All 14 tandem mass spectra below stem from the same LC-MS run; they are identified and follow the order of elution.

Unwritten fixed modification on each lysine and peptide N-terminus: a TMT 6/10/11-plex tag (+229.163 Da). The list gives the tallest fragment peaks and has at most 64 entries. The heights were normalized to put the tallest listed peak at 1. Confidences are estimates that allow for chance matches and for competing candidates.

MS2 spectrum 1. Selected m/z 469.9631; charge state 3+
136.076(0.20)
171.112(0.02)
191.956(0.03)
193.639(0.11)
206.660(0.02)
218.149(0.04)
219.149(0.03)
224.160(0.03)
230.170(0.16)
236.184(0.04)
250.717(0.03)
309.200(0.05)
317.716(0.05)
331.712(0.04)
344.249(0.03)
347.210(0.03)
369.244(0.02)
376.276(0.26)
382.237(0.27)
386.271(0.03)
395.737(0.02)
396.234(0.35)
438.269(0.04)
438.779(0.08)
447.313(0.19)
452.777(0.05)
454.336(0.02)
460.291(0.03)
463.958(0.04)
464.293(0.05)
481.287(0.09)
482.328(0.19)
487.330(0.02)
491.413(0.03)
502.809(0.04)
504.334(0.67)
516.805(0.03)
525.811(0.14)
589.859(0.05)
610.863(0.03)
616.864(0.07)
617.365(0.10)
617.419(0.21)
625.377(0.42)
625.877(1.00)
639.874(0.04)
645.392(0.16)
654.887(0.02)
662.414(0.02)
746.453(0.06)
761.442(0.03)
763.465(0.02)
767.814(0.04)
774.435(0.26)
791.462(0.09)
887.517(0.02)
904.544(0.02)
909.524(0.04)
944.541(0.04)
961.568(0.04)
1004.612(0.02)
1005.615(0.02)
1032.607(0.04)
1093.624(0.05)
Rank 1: RIYELGAK
Chance of being right: 99%
Mass error: +1.7 ppm
Matched intensity: 54%
Cleavages seen: 7 of 7
Species: Lacticaseibacillus rhamnosus
Fragment annotation: 136.08: Y immonium, 171.11: int(LG), 193.64: b1++, 224.16: y2++, 230.17: tag ion, 331.71: b3++, 376.28: y1, 386.27: b1, 396.23: b4++, 447.31: y2, 452.78: b5++, 463.96: p-H2O+++, 464.29: p-H2O+++ isotope, 481.29: b6++, 482.33: b2-NH3, 504.33: y3, 516.81: b7++, 617.42: y4, 645.39: b3-NH3, 662.41: b3, 763.47: a4, 774.44: b4-NH3, 791.46: b4, 887.52: b5-NH3, 904.54: b5, 909.52: y6, 944.54: b6-NH3, 961.57: b6, 1004.61: a7, 1005.62: a7 isotope, 1032.61: b7

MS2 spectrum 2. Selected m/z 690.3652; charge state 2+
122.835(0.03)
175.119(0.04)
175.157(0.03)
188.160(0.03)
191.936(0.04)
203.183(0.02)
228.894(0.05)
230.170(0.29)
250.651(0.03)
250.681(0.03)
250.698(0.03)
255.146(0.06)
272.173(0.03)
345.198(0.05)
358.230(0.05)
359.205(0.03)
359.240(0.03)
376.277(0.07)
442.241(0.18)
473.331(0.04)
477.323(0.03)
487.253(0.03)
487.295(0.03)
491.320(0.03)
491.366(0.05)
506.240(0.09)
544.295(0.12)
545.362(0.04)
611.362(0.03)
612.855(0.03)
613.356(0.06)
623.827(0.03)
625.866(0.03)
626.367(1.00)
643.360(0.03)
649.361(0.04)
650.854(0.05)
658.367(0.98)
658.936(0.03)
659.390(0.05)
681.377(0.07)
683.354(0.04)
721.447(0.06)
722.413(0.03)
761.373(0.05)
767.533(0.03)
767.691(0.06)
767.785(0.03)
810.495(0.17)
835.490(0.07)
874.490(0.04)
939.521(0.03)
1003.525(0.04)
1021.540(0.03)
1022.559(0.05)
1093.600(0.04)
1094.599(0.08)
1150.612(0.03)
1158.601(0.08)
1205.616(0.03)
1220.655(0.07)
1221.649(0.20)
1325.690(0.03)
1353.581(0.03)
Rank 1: M(ox)GLVLDM(ox)SPR
Chance of being right: 90%
Mass error: +0.5 ppm
Matched intensity: 38%
Cleavages seen: 5 of 9
Species: Lacticaseibacillus rhamnosus
Fragment annotation: 175.12: y1, 230.17: tag ion, 255.15: y2-NH3, 272.17: y2, 359.21: y3, 442.24: y4-CH4SO, 506.24: y4, 658.37: p-CH4SO++, 810.50: b6-CH4SO, 874.49: b6, 1003.53: y9, 1021.54: b7, 1205.62: b9

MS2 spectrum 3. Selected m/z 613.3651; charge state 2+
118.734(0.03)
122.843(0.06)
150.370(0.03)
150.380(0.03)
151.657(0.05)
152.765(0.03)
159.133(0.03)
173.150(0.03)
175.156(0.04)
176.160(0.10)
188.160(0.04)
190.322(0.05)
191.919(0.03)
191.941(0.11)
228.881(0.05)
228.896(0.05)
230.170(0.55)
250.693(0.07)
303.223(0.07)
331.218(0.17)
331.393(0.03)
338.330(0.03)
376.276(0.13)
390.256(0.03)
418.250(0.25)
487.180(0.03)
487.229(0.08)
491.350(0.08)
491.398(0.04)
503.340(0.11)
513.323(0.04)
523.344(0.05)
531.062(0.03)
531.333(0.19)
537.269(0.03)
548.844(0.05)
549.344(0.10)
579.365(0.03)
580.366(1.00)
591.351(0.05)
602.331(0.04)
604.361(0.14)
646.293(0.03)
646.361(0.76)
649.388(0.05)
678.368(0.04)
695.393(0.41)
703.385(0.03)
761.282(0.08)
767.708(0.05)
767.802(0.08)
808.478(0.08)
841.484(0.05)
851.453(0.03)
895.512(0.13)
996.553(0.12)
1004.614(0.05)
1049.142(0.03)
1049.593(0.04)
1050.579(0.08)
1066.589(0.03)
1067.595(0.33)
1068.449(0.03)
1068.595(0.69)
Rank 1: TSIDGFK
Chance of being right: 99%
Mass error: +3.0 ppm
Matched intensity: 56%
Cleavages seen: 6 of 6
Fragment annotation: 230.17: tag ion, 303.22: a1, 331.22: b1, 376.28: y1, 390.26: a2, 418.25: b2, 503.34: a3, 513.32: b3-H2O, 523.34: y2, 531.33: b3, 580.37: y3, 604.36: p-H2O++, 646.36: b4, 678.37: y4-NH3, 695.39: y4, 703.39: b5, 808.48: y5, 895.51: y6

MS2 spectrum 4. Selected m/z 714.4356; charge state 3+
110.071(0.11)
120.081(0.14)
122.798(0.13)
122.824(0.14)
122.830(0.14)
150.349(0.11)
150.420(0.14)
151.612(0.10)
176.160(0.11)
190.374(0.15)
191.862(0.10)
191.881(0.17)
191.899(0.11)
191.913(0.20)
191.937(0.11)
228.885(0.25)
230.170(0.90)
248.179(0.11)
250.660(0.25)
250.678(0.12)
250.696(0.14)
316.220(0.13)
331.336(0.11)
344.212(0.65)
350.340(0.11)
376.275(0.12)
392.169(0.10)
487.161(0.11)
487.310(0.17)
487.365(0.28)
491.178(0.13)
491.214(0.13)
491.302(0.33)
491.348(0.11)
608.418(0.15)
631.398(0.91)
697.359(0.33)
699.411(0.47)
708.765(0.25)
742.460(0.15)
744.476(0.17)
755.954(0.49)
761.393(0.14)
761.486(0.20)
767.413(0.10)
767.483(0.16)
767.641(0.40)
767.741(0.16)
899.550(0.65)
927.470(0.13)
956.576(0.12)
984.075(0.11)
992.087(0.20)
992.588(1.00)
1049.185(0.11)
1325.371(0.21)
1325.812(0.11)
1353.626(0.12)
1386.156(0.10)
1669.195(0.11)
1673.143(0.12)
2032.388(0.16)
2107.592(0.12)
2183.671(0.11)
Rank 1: NPQTGAEIKIPASK
Chance of being right: 90%
Mass error: +1.2 ppm
Matched intensity: 35%
Cleavages seen: 5 of 13
Species: Lacticaseibacillus rhamnosus
Fragment annotation: 230.17: tag ion, 316.22: a1, 344.21: b1, 376.28: y1, 631.40: y4, 699.41: b9++, 708.77: p-NH3+++, 744.48: y5, 755.95: b10++, 899.55: y13++, 927.47: b7

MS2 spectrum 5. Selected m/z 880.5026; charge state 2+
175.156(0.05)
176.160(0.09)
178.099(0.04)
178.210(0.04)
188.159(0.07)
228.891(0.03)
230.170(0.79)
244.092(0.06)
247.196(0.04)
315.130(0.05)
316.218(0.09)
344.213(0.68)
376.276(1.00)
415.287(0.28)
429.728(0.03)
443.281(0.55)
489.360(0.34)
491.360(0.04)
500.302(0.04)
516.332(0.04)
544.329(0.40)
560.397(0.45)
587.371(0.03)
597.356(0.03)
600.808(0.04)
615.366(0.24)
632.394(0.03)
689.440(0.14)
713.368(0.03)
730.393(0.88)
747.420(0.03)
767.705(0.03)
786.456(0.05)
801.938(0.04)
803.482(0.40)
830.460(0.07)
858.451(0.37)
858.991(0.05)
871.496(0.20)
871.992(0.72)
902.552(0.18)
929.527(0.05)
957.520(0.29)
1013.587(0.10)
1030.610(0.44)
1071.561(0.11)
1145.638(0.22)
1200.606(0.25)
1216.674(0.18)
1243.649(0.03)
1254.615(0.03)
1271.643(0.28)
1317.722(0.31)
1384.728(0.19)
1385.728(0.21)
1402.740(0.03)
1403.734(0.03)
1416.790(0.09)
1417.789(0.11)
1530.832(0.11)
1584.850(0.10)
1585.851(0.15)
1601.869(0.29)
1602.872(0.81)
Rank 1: NVTADQVNEAIK
Chance of being right: 99%
Mass error: +1.4 ppm
Matched intensity: 83%
Cleavages seen: 11 of 11
Species: Lacticaseibacillus rhamnosus
Fragment annotation: 230.17: tag ion, 244.09: int(DQ), 315.13: int(ADQ), 316.22: a1, 344.21: b1, 376.28: y1, 415.29: a2, 443.28: b2, 489.36: y2, 516.33: a3, 544.33: b3, 560.40: y3, 587.37: a4, 597.36: b4-H2O, 615.37: b4, 689.44: y4, 713.37: b5-NH3, 730.39: b5, 786.46: y5-NH3, 803.48: y5, 830.46: a6, 858.45: b6, 871.50: p-H2O++, 871.99: p-NH3++, 902.55: y6, 929.53: a7, 957.52: b7, 1013.59: y7-NH3, 1030.61: y7, 1071.56: b8, 1145.64: y8, 1200.61: b9, 1216.67: y9, 1243.65: a10, 1254.62: b10-NH3, 1271.64: b10, 1317.72: y10, 1384.73: b11, 1385.73: b11 isotope, 1416.79: y11, 1417.79: y11 isotope

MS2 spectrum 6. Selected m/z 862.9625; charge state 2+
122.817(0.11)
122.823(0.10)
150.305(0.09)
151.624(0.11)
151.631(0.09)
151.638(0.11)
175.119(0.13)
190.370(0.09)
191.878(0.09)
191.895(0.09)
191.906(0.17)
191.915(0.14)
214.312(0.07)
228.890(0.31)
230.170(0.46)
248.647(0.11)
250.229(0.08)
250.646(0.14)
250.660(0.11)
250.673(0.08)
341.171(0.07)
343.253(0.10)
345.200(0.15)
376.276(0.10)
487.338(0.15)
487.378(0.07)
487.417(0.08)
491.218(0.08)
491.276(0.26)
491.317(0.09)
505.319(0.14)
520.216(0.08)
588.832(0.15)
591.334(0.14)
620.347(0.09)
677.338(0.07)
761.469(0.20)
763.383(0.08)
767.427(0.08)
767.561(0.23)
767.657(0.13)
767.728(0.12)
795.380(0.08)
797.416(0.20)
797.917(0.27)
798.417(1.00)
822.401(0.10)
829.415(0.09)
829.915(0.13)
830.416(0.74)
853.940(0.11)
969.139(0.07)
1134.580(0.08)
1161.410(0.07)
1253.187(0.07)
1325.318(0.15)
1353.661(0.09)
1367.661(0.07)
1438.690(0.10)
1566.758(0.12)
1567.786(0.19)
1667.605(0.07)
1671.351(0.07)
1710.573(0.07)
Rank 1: DFVSAEQVDEK
Chance of being right: 90%
Mass error: +4.1 ppm
Matched intensity: 13%
Cleavages seen: 5 of 10
Species: Lacticaseibacillus rhamnosus
Fragment annotation: 230.17: tag ion, 345.20: b1, 376.28: y1, 505.32: y2, 591.33: b3, 620.35: y3, 1134.58: y8

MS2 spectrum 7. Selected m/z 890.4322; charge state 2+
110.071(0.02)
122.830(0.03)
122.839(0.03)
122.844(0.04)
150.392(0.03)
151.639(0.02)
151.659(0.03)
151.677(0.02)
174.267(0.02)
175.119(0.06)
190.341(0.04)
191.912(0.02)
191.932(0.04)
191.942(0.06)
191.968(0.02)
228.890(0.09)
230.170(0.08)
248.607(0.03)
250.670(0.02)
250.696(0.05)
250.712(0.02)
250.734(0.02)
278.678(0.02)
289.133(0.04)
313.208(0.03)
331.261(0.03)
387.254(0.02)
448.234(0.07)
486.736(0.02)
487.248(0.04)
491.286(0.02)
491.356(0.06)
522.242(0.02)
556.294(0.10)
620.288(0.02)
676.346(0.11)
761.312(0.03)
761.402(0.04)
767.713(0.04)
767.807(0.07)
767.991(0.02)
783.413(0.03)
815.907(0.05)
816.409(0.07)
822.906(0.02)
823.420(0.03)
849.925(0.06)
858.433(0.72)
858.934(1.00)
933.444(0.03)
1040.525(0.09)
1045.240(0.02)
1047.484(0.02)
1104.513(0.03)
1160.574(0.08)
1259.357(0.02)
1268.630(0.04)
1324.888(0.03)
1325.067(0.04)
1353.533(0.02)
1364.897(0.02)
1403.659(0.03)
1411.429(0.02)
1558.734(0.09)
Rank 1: M(ox)QDLNAADVEAAMR
Chance of being right: 90%
Mass error: +0.2 ppm
Matched intensity: 63%
Cleavages seen: 7 of 13
Species: Lacticaseibacillus rhamnosus
Fragment annotation: 175.12: y1, 230.17: tag ion, 289.13: y2-NH3, 448.23: y4, 487.25: b2-H2O, 556.29: b3-CH4SO, 620.29: b3, 676.35: y6, 783.41: b5-CH4SO, 858.43: p-CH4SO++, 858.93: p-CH4SO++ isotope, 933.44: y9, 1040.53: b8-CH4SO, 1047.48: y10, 1104.51: b8, 1160.57: y11, 1268.63: b10-CH4SO, 1403.66: b11

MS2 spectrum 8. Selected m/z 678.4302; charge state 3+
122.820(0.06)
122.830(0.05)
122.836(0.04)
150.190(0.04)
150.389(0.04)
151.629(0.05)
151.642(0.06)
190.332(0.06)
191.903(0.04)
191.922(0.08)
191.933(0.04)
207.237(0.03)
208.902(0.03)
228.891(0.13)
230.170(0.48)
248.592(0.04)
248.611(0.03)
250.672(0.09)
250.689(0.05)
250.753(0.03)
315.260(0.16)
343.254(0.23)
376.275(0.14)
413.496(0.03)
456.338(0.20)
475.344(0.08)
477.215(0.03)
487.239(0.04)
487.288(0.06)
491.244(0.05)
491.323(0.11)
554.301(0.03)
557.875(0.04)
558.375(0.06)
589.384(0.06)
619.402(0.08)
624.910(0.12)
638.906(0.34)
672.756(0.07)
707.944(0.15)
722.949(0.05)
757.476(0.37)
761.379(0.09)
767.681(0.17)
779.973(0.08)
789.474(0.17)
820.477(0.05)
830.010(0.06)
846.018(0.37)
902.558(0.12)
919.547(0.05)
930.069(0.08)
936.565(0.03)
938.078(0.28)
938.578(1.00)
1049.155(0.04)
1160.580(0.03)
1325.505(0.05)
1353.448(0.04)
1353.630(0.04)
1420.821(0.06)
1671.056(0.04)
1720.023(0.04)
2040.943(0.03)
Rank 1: ILYGGSVKPANVK
Chance of being right: 99%
Mass error: +1.7 ppm
Matched intensity: 46%
Cleavages seen: 9 of 12
Species: Lacticaseibacillus rhamnosus
Fragment annotation: 230.17: tag ion, 315.26: a1, 343.25: b1, 376.28: y1, 456.34: b2, 475.34: y2, 557.88: y6++, 589.38: y3, 619.40: b3, 638.91: b8++, 672.76: p-NH3+++, 707.94: y10++, 722.95: b10++, 757.48: y5, 779.97: b11++, 789.47: y11++, 820.48: b6, 846.02: y12++, 919.55: b7

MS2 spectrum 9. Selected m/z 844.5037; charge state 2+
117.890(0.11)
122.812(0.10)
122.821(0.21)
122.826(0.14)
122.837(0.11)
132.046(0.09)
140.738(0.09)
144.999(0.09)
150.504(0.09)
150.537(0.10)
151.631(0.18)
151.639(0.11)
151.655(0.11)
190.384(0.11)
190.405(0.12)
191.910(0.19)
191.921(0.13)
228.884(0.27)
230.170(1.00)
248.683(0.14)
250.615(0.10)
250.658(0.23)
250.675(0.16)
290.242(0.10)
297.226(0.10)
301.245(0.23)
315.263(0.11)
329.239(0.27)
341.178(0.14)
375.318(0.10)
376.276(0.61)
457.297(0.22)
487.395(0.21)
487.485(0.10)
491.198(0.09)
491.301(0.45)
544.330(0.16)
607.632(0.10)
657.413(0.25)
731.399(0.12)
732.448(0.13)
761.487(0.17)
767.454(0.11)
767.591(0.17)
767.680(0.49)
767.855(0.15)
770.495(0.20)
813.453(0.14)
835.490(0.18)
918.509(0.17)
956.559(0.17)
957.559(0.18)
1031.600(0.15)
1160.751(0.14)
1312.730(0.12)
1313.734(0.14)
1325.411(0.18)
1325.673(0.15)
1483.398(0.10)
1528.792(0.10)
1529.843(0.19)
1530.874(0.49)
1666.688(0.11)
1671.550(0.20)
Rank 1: VQSIIADQLDK
Chance of being right: 99%
Mass error: +0.4 ppm
Matched intensity: 40%
Cleavages seen: 8 of 10
Species: Lacticaseibacillus rhamnosus
Fragment annotation: 230.17: tag ion, 301.25: a1, 329.24: b1, 376.28: y1, 457.30: b2, 491.30: y2, 544.33: b3, 657.41: b4, 732.45: y4, 770.50: b5, 835.49: p-H2O++, 918.51: y6, 956.56: b7, 957.56: b7 isotope, 1031.60: y7, 1312.73: b10, 1313.73: b10 isotope

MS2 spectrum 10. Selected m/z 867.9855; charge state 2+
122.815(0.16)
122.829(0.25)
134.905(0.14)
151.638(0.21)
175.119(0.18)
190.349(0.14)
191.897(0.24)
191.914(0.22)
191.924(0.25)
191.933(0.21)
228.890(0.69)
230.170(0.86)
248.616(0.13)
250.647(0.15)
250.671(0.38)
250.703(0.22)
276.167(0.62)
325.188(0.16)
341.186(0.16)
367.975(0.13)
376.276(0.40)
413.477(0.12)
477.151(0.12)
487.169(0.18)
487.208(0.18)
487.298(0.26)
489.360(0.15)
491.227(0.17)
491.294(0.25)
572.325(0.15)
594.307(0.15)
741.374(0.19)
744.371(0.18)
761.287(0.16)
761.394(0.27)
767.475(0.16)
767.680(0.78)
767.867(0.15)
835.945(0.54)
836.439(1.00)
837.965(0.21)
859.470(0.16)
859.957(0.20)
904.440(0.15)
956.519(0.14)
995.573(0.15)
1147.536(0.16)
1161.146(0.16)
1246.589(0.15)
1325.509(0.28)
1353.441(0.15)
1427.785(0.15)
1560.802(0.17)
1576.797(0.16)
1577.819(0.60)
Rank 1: SNYFYENVLK
Chance of being right: 90%
Mass error: +9.8 ppm
Matched intensity: 17%
Cleavages seen: 6 of 9
Fragment annotation: 230.17: tag ion, 376.28: y1, 489.36: y2, 594.31: b3, 741.37: b4, 859.47: p-NH3++, 904.44: b5, 1147.54: b7, 1246.59: b8

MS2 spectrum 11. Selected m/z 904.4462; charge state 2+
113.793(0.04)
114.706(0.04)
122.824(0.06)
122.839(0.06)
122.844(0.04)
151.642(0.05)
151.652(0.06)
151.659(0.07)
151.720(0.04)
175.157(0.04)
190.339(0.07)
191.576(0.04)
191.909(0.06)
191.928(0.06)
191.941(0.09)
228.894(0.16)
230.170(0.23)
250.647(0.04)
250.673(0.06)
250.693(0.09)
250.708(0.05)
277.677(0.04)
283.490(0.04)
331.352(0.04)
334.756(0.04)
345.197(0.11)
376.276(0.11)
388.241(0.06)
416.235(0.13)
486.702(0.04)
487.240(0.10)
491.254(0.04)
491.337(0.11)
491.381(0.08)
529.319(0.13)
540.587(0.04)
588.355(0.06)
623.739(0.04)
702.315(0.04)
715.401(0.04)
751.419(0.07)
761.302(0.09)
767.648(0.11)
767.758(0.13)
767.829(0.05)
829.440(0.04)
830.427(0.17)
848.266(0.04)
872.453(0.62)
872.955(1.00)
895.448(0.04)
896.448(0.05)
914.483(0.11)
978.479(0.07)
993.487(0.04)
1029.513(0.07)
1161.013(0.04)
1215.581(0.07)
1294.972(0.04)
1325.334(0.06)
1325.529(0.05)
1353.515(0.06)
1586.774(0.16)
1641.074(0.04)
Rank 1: DALWDYYM(ox)EK
Chance of being right: 90%
Mass error: -6.9 ppm
Matched intensity: 52%
Cleavages seen: 7 of 9
Species: Lacticaseibacillus rhamnosus
Fragment annotation: 230.17: tag ion, 345.20: b1, 376.28: y1, 388.24: a2, 416.24: b2, 529.32: b3, 588.36: y3-CH4SO, 715.40: b4, 751.42: y4-CH4SO, 830.43: b5, 872.45: p-CH4SO++, 872.96: p-CH4SO++ isotope, 895.45: p-H2O++, 914.48: y5-CH4SO, 978.48: y5, 993.49: b6, 1029.51: y6-CH4SO

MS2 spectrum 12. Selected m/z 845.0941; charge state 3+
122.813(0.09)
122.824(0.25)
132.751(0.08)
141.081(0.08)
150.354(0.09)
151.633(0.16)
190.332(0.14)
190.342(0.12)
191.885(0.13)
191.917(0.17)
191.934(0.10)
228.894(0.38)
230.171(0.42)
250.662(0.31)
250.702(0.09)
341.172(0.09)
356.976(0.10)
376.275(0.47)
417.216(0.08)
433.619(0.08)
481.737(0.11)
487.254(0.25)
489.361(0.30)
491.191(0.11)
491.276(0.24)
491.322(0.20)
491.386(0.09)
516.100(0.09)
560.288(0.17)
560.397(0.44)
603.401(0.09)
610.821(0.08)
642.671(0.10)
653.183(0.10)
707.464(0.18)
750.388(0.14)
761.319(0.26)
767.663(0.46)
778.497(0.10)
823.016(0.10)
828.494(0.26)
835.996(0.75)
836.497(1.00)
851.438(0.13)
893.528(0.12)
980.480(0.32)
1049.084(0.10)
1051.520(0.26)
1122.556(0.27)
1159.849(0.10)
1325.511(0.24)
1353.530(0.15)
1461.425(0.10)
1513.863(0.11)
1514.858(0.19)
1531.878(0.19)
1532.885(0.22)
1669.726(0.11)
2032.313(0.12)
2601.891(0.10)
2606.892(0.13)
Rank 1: IDEYTEAAM(ox)QDQDAFALK
Chance of being right: 99%
Mass error: +5.7 ppm
Matched intensity: 28%
Cleavages seen: 11 of 17
Species: Lacticaseibacillus rhamnosus
Fragment annotation: 230.17: tag ion, 376.28: y1, 489.36: y2, 560.29: y8-NH3++, 560.40: y3, 707.46: y4, 750.39: b4, 778.50: y5, 851.44: b5, 893.53: y6, 980.48: b6, 1051.52: b7, 1122.56: b8

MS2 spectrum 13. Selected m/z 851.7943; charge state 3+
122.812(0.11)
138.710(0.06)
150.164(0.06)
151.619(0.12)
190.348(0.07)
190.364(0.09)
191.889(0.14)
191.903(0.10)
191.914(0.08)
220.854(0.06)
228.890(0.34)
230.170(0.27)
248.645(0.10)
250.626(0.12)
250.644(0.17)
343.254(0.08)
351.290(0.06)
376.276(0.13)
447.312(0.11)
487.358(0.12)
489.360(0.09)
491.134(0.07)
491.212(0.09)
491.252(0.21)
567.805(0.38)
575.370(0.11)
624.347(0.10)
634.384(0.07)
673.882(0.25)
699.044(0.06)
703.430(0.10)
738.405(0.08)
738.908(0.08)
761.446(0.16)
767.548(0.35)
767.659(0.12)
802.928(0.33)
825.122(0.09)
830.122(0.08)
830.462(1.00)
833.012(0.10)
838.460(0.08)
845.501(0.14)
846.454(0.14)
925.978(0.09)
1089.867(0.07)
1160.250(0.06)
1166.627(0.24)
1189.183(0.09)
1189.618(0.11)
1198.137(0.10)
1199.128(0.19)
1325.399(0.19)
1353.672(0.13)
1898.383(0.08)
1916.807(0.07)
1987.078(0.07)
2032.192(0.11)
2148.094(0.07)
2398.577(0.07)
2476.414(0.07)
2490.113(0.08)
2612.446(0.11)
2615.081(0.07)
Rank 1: EESSKDIVEEVM(ox)QQAK
Chance of being right: 99%
Mass error: -0.1 ppm
Matched intensity: 36%
Cleavages seen: 9 of 15
Species: Lacticaseibacillus rhamnosus
Fragment annotation: 230.17: tag ion, 376.28: y1, 447.31: y2, 567.81: b6++, 575.37: y3, 624.35: b7++, 673.88: b8++, 703.43: y4, 738.41: b9++, 738.91: b9++ isotope, 802.93: b10++, 830.46: p-CH4SO+++, 925.98: b12++, 1189.62: y8-H2O

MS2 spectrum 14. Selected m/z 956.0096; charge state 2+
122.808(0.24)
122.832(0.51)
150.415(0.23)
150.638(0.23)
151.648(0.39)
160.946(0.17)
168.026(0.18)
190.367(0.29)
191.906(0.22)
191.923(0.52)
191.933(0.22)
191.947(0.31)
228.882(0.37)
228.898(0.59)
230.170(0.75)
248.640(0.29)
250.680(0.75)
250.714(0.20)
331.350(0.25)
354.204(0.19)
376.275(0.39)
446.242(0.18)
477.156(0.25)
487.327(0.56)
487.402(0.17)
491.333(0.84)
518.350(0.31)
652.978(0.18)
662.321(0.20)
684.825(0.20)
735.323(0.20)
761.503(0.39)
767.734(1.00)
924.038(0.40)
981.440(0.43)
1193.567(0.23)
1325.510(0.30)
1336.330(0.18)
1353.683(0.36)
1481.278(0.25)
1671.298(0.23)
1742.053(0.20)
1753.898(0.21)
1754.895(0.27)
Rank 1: TDTDFGDLVEAAAK
Chance of being right: 90%
Mass error: +0.4 ppm
Matched intensity: 17%
Cleavages seen: 6 of 13
Fragment annotation: 230.17: tag ion, 376.28: y1, 446.24: b2, 518.35: y3, 662.32: b4, 981.44: b7, 1193.57: b9

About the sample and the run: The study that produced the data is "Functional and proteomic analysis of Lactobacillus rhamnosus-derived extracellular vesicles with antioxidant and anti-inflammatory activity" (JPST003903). The material is from Lacticaseibacillus rhamnosus. The sample was digested using trypsin. Which fragmentation method? HCD.